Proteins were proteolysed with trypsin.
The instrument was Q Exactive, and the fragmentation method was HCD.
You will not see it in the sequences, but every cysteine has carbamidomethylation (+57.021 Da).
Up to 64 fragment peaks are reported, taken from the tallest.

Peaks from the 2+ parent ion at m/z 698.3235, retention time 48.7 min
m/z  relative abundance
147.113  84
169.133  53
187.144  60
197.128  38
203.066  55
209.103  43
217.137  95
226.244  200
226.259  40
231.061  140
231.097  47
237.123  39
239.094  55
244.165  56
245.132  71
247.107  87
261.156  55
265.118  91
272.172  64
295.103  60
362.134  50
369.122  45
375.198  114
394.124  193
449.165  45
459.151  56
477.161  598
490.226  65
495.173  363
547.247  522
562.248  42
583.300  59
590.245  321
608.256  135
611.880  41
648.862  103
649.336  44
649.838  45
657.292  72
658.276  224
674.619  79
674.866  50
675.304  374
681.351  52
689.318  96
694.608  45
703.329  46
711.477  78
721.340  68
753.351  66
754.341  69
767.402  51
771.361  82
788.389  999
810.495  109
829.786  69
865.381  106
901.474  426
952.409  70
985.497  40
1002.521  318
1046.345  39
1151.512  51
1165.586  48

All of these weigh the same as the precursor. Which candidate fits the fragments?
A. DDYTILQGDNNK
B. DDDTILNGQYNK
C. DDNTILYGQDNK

DDYTILQGDNNK, labeled A.

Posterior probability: 99%
Fragment annotation: y7+ 788.389, b4-H2O+ 477.161, y5+ 547.247, y8+ 901.474, y6+ 675.304, b4+ 495.173, b5-H2O+ 590.245, y9+ 1002.521, y6-NH3+ 658.276, b3+ 394.124, b2+ 231.061, b5+ 608.256, y3+ 375.198, prec-H2O++ 689.318, internal YT 265.118, internal YT-H2O 247.107, y1+ 147.113, y7-NH3+ 771.361, y6-H2O+ 657.292, b6+ 721.340, y4+ 490.226, y10++ 583.300, y2+ 261.156, a2+ 203.066, y10+ 1165.586, b6-H2O+ 703.329, y9-NH3+ 985.497, internal YT-CO 237.123